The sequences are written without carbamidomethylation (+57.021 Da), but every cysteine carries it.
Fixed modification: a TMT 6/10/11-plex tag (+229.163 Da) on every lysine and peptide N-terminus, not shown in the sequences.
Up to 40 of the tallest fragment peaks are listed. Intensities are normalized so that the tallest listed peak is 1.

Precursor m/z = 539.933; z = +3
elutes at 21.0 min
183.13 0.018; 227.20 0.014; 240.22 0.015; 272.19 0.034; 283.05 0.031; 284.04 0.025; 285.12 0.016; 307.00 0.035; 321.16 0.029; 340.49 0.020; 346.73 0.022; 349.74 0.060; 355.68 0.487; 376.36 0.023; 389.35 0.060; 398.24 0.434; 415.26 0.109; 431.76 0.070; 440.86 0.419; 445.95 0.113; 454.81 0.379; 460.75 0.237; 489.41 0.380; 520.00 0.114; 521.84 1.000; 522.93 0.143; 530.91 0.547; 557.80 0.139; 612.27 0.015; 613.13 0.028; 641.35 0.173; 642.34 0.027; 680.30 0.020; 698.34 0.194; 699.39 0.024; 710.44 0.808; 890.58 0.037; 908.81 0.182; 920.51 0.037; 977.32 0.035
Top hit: GQPEGPLPS(ph)SSPR
Certainty: 45%
Competing matches: GQPEGPLPSSS(ph)PR (prob. 35%); GQPEGPLPSS(ph)SPR (prob. 15%)
Protein: Tuberin (TSC2, P49815); Observed mass: 1616.777 Da
Identified fragments for the leading candidate:
272.19	y2
346.73	y6-H2O(2+)
355.68	y6(2+)
389.35	b6-H2O(2+)
398.24	b6(2+)
415.26	b2
445.95	b7-H2O(2+) or y4
454.81	b7(2+)
460.75	y8(2+)
489.41	y9(2+)
612.27	y6-H3PO4
613.13	y5
641.35	b4
642.34	b4 M+1
698.34	b5
699.39	b5 M+1
710.44	y6
890.58	b7-H2O
908.81	b7
920.51	y8
977.32	y9

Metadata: The sample originates from Homo sapiens. RIPA lysis, FASP trypsin/LysC digestion, TMT10-plex labelling, TiO2 and Fe-NTA phosphopeptide enrichment, basic pH RP fractionation into 18 super-fractions, nanoLC C18, Orbitrap Fusion Lumos SPS-MS3. Conditions of this sample: strain: ALL-5 primary acute lymphoblastic leukemia cells; material: cells (G1 phase, elutriated); health: acute lymphoblastic leukemia; medium: Iscove's Modified Dulbecco's Medium with supplements; extract: phosphopeptide enriched (TiO2 and Fe-NTA). enzyme=trypsin. Mass spectrometer: Orbitrap Fusion Lumos. MS2 resolution: low (0.5 m/z tolerance).